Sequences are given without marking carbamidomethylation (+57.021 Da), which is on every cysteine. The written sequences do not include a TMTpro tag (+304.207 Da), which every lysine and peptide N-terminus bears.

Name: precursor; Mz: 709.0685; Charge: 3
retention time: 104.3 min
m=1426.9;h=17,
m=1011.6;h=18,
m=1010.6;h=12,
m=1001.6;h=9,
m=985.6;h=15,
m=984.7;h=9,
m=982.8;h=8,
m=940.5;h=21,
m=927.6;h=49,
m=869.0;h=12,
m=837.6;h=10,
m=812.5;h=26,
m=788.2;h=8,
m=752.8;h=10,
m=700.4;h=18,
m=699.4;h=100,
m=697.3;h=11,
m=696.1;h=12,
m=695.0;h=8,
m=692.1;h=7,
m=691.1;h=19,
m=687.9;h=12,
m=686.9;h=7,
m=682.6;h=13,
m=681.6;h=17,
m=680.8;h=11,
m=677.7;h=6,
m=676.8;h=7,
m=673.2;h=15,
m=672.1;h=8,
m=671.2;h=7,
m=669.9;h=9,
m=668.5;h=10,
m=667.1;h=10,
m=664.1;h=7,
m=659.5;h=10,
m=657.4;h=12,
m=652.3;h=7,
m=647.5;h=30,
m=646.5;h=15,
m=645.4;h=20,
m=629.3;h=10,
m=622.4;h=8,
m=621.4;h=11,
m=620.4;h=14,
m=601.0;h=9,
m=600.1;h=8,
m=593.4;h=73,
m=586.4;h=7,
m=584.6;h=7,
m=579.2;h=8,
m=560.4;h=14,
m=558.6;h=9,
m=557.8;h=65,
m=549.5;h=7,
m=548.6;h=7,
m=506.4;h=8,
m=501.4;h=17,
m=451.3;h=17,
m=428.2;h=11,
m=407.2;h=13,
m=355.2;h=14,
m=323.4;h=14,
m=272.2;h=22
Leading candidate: ALASPEQLAQLPSSGVPR
ID confidence: high
Lower-ranked matches: none
Mods: only the fixed ones; Formula: C87[13C]7H158N24[15N]2O29; Calculated monoisotopic mass: 2124.1864 Da; Precursor mass error: -1.3 ppm; Explained intensity: 51%; Bond coverage: 9 of 17; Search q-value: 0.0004; Protein match: TSC22 domain family protein 4 (TSC22D4, Q9Y3Q8); Position in protein: 367-384; Neutral mass: 2124.184 Da; Order taken from the database: A1-A3, P5-Q7, P12-S14, G15-V16, P17-R18
Fragment matches: 272.2: y2; 428.2: y4; 506.4: y10 2+; 557.8: b8 2+; 560.4: b3; 593.4: b9 2+; 647.5: b4; 657.4: b10 2+; 699.4: y7; 700.4: y7 isotope; 812.5: y8; 869.0: b15-H2O 2+; 927.6: b16 2+; 940.5: y9; 984.7: b7-NH3; 1001.6: b7; 1011.6: y10; 1426.9: b11

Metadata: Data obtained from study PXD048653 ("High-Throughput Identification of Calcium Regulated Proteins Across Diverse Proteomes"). In terms of species, the sample is from Homo sapiens. The sample: strain: HEK293T; material: cell lysate, soluble fraction after heating; treatment: thermal gradient 42-62 °C (PISA); fraction: 3. Digested with trypsin. Acquisition: CID on Orbitrap Eclipse. Fragment tolerance: 0.5 m/z.